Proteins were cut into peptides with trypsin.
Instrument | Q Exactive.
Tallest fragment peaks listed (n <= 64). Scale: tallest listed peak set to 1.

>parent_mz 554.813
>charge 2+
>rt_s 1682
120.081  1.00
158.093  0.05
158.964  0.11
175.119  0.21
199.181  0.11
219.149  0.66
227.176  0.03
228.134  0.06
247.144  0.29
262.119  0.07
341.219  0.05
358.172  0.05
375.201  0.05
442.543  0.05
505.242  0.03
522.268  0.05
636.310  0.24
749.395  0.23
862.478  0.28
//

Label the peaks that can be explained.
ion	m/z
imm F	120.081
y1-NH3+	158.093
y1+	175.119
internal IL-CO	199.181
a2+	219.149
internal IL	227.176
internal LN	228.134
b2+	247.144
internal NF	262.119
internal ILN	341.219
y3-NH3+	358.172
y3+	375.201
y4-NH3+	505.242
y4+	522.268
y5+	636.310
y6+	749.395
y7+	862.478

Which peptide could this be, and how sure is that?
FVILNFAER (0.99)

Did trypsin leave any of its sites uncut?
The peptide contains none.

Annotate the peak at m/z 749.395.
m/z 749.395 is assigned as y6+, that is, the last 6 residues (LNFAER), charge 1+.

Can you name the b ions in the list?
b2.

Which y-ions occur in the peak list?
y1, y3, y4, y5, y6 and y7.